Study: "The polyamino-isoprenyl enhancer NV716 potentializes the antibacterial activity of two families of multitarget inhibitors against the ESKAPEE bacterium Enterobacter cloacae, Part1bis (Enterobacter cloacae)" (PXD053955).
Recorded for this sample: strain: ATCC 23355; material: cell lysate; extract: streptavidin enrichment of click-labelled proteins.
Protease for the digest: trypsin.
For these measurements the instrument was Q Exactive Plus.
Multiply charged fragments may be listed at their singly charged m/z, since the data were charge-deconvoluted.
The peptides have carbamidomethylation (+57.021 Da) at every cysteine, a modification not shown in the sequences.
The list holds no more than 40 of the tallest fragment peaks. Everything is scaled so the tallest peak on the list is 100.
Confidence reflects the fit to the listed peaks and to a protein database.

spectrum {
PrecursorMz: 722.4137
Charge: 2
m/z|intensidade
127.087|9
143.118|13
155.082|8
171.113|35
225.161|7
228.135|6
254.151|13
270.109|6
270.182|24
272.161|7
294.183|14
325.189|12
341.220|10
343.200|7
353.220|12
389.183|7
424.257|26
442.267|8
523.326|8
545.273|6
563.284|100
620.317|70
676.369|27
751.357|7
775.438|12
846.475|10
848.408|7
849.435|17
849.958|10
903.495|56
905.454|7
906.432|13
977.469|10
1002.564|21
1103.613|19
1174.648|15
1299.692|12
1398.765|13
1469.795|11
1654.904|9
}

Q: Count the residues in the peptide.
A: 15 residues.

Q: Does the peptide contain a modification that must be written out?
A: No, none to report.

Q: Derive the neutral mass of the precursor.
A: 1442.813 Da, calculated as (m/z − 1.00728) × 2.

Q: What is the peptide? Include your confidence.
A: VAVATVGAVLPGDFK, confident, 99%

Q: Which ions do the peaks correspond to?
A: int(PG-CO) at 127.09, a2 at 143.12, int(PG) at 155.08, b2 at 171.11, int(VGA) at 228.14, int(VAT-H2O) at 254.15, int(PGD) at 270.11, b3 at 270.18, int(VAT) at 272.16, y2 at 294.18, b4 at 341.22, int(AVAT) at 343.20, b5-H2O at 424.26, b5 at 442.27, b6-H2O at 523.33, y5-H2O at 545.27, y5 at 563.28, y6 at 676.37, y7 at 775.44, y8 at 846.48, y9 at 903.50, y10 at 1002.56, y11 at 1103.61, y12 at 1174.65